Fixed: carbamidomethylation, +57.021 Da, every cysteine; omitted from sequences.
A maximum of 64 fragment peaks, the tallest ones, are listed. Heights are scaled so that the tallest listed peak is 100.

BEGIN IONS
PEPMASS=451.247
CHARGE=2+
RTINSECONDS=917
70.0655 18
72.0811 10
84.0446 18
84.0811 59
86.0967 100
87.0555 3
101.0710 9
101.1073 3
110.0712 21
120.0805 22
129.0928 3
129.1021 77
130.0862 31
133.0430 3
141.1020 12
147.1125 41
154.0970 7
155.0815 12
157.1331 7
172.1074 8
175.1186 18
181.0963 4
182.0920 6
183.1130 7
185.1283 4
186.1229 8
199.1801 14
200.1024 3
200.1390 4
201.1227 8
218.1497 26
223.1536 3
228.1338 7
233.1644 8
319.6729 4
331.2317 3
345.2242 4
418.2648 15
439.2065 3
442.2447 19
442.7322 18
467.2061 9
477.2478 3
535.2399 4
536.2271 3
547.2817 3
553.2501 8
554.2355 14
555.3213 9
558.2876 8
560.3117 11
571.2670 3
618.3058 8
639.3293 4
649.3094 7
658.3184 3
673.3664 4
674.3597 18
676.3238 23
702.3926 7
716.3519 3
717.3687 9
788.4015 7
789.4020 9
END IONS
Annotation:
- 147.11: y1
- 218.15: y2
- 331.23: y3
- 418.26: y4
- 555.32: y5
- 702.39: y6
- 200.10: b2
- 571.27: b5
- 129.10: y1-18
- 130.09: y1-17
- 200.14: y2-18
- 201.12: y2-17
- 182.09: b2-18
- 467.21: b4-17
- 553.25: b5-18
- 554.24: b5-17
- 101.07: a1
- 172.11: a2
- 442.24: parent-18(2+)
- 442.73: parent-17(2+)
- 157.13: int(IA-28)
- 185.13: int(IA)
- 84.04: imm Q-17
- 84.08: imm K-17
- 86.10: imm L/I
- 101.11: imm K
- 110.07: imm H
- 120.08: imm F
Candidates:
1. QAFHSIAK	secure
Chemical formula: C41H64N12O11; Intensity explained: 67%; Backbone bonds with an ion: 6 of 7

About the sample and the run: Species sampled: Mytilus edulis. Experimental condition: material: digestive gland mitochondria; extract: phosphoprotein enrichment; treatment: normoxic control. Cleaved with trypsin. Mass spectrometer used: Q Exactive.